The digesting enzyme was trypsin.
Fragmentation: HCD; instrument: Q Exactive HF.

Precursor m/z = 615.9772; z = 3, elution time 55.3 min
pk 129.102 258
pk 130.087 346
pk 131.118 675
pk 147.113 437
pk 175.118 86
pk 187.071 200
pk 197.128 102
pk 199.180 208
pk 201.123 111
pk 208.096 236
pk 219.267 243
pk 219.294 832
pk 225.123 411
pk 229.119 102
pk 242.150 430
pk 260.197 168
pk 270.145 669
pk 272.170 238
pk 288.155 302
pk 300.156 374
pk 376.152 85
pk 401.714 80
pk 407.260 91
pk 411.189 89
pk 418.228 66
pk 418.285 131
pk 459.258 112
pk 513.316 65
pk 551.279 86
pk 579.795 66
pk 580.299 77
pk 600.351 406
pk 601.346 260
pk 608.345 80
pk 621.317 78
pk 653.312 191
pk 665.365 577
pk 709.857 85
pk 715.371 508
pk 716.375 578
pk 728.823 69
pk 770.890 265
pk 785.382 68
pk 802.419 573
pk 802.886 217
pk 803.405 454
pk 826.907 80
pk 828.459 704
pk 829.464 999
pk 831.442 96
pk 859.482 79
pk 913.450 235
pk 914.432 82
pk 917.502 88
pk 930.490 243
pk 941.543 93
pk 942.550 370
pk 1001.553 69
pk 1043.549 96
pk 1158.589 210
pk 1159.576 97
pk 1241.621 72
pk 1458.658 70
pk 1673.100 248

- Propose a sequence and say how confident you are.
  LQGELM(ox)DLQHGSNFLK
Confidence in the match: firm, 99%
Other contenders: none found

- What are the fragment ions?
  147.113: y1, 260.197: y2, 407.260: y3, 608.345: y5, 665.365: y6, 802.419: y7, 401.714: y7^2+, 930.490: y8, 1043.549: y9, 1158.589: y10, 579.795: y10^2+, 653.312: y11^2+, 709.857: y12^2+, 802.886: y14^2+, 242.150: b2, 129.102: y1-H2O, 130.087: y1-NH3, 785.382: y7-NH3, 913.450: y8-NH3, 1241.621: y11-CH4SO, 621.317: y11-CH4SO^2+, 770.890: y14-CH4SO^2+, 225.123: b2-NH3, 411.189: b4-NH3, 300.156: GEL internal, 376.152: LM(ox)D internal, 580.299: y10^2+ M+1
Likely interfering peptide: SSLILDSQLPR (2+, m/z 614.85): 175.118: y1, 272.170: y2, 288.155: b3, 513.316: y4, 715.371: y6, 828.459: y7, 941.543: y8